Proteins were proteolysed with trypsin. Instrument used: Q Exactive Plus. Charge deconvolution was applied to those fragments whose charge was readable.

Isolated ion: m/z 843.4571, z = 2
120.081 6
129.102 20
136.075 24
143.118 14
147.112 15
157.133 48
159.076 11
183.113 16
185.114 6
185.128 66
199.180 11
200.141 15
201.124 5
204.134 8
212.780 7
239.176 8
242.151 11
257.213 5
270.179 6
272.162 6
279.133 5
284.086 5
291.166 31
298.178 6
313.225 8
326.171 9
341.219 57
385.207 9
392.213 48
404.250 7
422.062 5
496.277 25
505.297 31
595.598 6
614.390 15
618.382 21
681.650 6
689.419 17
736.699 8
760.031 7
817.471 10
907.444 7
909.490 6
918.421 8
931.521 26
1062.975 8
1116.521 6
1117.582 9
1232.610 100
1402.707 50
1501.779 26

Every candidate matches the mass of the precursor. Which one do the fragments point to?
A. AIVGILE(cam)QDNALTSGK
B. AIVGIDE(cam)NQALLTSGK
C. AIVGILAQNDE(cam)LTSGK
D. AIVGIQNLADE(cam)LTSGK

Option B, AIVGIDE(cam)NQALLTSGK.

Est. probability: 0.85
Other candidates: AIVGID(cam)ENQALLTSGK (0.05)
Fragment assignments, assuming the first:
mz,ion
129.102,y1-H2O
147.112,y1
157.133,a2
185.128,b2
204.134,y2
270.179,int IVG
291.166,y3
313.225,a4
341.219,b4
385.207,int VGID
392.213,y4
505.297,y5
618.382,y6
689.419,y7
817.471,y8
931.521,y9
1117.582,y10
1232.610,y11
1402.707,y13
1501.779,y14